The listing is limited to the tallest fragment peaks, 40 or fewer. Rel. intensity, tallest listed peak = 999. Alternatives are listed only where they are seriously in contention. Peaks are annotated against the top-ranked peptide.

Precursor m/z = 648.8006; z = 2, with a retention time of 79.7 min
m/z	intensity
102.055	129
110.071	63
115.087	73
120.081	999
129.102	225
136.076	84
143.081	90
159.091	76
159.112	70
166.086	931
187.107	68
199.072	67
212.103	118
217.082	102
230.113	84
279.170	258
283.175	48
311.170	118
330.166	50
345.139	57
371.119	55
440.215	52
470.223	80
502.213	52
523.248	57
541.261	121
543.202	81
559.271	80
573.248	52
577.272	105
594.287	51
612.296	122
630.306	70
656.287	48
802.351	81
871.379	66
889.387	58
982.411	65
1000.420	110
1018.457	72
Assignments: 102.055 immonium E | 115.087 a2 | 120.081 immonium F | 143.081 b2 | 159.112 int. SV-CO | 166.086 y1 | 187.107 int. SV | 199.072 int. SE-H2O | 212.103 b3-H2O | 217.082 int. SE | 230.113 b3 | 279.170 y2 | 311.170 b4-H2O | 330.166 int. VET | 345.139 int. TAGD | 440.215 b5-H2O | 541.261 b6-H2O | 559.271 b6 | 612.296 b7-H2O | 630.306 b7 | 802.351 b9 | 871.379 b10-H2O | 889.387 b10 | 1000.420 b11-H2O
Suggested sequence: AASVETAGDSELF
Certainty: 99%
Mods: none
Molecular formula: C55H85N13O23
Mass error: -1.1 ppm
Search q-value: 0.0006
Protein: Fascin (FSCN1, Q16658)
Residues: 364-376
Organism: Homo sapiens
Neutral mass: 1295.587 Da
Order taken from the database: V4-T6, G8-D9

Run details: The sample is from Homo sapiens. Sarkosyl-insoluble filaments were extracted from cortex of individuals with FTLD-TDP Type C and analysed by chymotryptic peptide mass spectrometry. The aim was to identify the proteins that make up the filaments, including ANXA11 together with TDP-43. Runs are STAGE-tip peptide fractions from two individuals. Sample details: material: prefrontal cortex, sarkosyl-insoluble filament extract; clinical group: FTLD-TDP type C; extract: sarkosyl-insoluble, chymotrypsin digest; fraction: 1. The protease here was chymotrypsin. The spectra come from Q Exactive Plus, and fragmentation was by HCD.